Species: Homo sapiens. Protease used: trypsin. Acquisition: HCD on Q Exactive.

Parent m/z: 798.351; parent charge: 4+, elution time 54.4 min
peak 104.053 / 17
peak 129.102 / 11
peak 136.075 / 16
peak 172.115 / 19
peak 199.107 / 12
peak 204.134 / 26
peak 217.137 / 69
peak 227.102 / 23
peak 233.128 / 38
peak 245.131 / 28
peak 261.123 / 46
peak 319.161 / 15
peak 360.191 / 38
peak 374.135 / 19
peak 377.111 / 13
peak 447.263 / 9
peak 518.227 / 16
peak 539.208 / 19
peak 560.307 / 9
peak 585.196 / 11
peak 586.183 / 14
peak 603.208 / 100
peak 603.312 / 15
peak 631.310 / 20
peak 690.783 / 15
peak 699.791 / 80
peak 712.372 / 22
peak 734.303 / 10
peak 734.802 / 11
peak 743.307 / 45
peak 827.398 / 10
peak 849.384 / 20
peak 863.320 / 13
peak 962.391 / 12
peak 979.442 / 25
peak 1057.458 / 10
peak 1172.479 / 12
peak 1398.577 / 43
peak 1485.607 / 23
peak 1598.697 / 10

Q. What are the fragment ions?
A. y2 +GK 204.13, y3 +D 319.16, y6 +HQK 712.37, y7 +D 827.40, y9 +DD 1057.46, y10 +D 1172.48, y12 +PE 1398.58, y12^2+ 699.79, y13 +S 1485.61, y13^2+ 743.31, y14 +L 1598.70, y15^2+ +V 849.38, y17^2+ +PY 979.44, b2 +ML 245.13, b5 +ESG 518.23, b6 +L 631.31, y1-H2O 129.10, y12-H2O^2+ 690.78, y13-H2O^2+ 734.30, a2 217.14, a6 603.31, PE-CO internal 199.11, PE internal 227.10, PY-CO internal 233.13, PY internal 261.12, PYV internal 360.19, PEM[+15.9949] internal 374.14, M[+15.9949]ND internal 377.11, PYVLS internal 560.31, PEM[+15.9949]ND internal 603.21, imm M 104.05, imm Y 136.08, y13-H2O^2+ 13C 734.80

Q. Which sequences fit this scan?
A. MLESGLPEM[+15.9949]NDPYVLSPEDDDDHQKDGK [confident, 99%]